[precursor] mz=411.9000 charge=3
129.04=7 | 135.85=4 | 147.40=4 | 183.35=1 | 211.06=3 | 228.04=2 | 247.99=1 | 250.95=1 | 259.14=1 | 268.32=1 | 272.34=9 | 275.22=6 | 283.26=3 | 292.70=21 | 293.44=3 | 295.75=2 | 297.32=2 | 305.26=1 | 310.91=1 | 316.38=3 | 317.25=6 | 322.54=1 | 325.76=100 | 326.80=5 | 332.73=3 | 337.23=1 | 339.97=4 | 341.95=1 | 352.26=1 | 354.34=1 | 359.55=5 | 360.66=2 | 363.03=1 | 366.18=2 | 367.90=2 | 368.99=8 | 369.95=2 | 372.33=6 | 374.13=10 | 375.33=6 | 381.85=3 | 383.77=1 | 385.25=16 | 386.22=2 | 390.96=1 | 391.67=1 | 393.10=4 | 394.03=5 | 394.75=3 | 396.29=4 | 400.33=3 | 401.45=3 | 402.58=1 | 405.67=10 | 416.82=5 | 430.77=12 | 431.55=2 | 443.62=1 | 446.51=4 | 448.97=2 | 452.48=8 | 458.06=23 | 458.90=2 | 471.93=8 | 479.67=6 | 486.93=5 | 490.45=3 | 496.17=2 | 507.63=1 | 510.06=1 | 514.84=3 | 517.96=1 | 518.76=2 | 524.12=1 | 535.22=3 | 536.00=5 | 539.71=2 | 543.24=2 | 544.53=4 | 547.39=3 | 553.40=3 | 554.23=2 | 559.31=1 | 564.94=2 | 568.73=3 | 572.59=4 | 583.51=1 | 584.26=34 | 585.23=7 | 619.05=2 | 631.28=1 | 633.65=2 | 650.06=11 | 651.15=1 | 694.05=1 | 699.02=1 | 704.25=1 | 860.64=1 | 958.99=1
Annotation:
ion	m/z
y3	374.13
y5	584.26
y5++	292.70
y8++	471.93
b4	535.22
b5	650.06
b5++	325.76
b7++	430.77
y5 13C	585.23
b5 13C	651.15
Assignment: YKKDDPIVQK
Conf.: firm
PTMs: none | Molecular formula: C56H92N14O17 | Calculated monoisotopic mass: 1232.6765 Da | Precursor error: +1.4 ppm | Share of listed intensity explained: 42% | Backbone bonds with an ion: 4 of 9 | Protein match: Putative NBD/HSP70 family sugar kinase (C8U37_104106, A0A2T5INT3) | Taxon: Trichococcus patagoniensis | Measured neutral mass: 1232.678 Da | Residues whose order the peaks leave open: Y1-K2, K3-D4, P6-I7, V8-K10

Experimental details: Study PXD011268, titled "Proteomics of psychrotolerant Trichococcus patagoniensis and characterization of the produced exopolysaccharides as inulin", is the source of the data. The sample was sourced from Trichococcus patagoniensis. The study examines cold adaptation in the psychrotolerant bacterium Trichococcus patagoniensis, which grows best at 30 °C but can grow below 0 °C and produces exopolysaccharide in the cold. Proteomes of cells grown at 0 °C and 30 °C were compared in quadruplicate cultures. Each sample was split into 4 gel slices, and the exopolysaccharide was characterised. The sample: strain: DSM 18806T; material: cells; treatment: growth at 30 °C; extract: French press lysate, in-gel tryptic digest; fraction: gel slice c. Enzyme: trypsin. The mass spectrometer used was LTQ Orbitrap, with CID as the fragmentation method. The fragment scans are low resolution (about ±0.5 m/z).